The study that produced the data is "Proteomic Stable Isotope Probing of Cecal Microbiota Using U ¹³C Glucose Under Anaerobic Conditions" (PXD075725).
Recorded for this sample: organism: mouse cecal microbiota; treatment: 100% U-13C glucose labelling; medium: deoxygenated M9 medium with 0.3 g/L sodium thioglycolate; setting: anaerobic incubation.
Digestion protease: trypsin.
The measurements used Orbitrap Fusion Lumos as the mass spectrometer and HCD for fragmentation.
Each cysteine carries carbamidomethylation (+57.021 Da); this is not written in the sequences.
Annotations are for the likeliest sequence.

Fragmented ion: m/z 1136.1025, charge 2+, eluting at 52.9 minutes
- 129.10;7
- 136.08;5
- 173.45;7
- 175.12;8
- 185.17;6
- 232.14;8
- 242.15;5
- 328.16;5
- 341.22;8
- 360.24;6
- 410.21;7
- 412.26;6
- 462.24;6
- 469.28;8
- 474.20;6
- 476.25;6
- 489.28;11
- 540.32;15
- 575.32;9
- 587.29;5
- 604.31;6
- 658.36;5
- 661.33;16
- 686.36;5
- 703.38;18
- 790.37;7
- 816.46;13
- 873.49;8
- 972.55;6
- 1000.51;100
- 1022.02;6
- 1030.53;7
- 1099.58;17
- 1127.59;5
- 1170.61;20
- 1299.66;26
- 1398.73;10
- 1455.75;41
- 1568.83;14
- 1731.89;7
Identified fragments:
175.12 → y1
232.14 → y2
360.24 → y3
489.28 → y4
604.31 → y5
661.33 → y6
790.37 → y7
1000.51 → y9
1099.58 → y10
1170.61 → y11
1299.66 → y12
1398.73 → y13
1455.75 → y14
1568.83 → y15
1731.89 → y16
341.22 → b3
469.28 → b5
540.32 → b6
703.38 → b7
816.46 → b8
873.49 → b9
972.55 → b10
587.29 → y5-NH3
686.36 → b7-NH3
185.17 → a2
1127.59 → parent-NH3 2+
242.15 → int LQ
328.16 → int QGAA
136.08 → imm. Y
Peptide call: VLQGAAYLGVEAVPIEGDEKGR
Conf.: 99%
Modifications: none; Molecular formula: C100H163N27O33; Calculated mass: 2270.1907 Da; Mass error: -0.1 ppm; Bonds covered: 17 of 21